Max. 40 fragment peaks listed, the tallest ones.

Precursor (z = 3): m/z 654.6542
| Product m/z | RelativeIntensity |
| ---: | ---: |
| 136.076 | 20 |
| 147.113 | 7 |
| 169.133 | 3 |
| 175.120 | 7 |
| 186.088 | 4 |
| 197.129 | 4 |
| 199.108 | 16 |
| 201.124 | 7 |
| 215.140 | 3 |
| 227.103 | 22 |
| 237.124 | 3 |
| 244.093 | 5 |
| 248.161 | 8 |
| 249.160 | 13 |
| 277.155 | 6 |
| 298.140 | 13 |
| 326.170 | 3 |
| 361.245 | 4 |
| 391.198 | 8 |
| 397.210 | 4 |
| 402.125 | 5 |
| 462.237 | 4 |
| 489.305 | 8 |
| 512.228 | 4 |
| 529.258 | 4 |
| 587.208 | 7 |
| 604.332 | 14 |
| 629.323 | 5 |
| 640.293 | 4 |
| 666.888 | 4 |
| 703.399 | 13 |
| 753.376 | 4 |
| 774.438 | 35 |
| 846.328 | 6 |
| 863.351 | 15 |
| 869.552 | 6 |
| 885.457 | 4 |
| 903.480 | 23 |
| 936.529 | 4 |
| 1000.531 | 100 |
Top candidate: YLNANDGDVPEAVDQLTK
Est. probability: 99%
Other possibilities: n/a
Mods: none
Cleavages seen: 13 of 17
Protein's organism: Verticillium dahliae
Order taken from the database: Y1-L2, N5-D8
Ion assignments: 147.113 y1; 248.161 y2; 361.245 y3; 489.305 y4; 604.332 y5; 703.399 y6; 774.438 y7; 903.480 y8; 1000.531 y9; 277.155 b2; 391.198 b3; 462.237 b4; 863.351 b8; 846.328 b8-NH3; 249.160 a2; 169.133 int VP-CO; 186.088 int NA; 197.129 int VP; 199.108 int PE-CO; 215.140 int LT; 227.103 int PE; 244.093 int DQ; 298.140 int PEA; 326.170 int VPE; 397.210 int VPEA; 402.125 int NDGD; 640.293 int PEAVDQ; 136.076 immonium Y

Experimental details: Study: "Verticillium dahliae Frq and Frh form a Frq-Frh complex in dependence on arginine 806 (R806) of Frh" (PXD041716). Origin (species): Verticillium dahliae JR2. Sample details: strain: JR2; material: mycelium; medium: simulated xylem medium; time: 2 days; extract: GFP pull-down eluate. Digestion: trypsin. The experiment used Q Exactive HF as its mass spectrometer. The software merged each recognised isotope cluster into one peak at charge 1.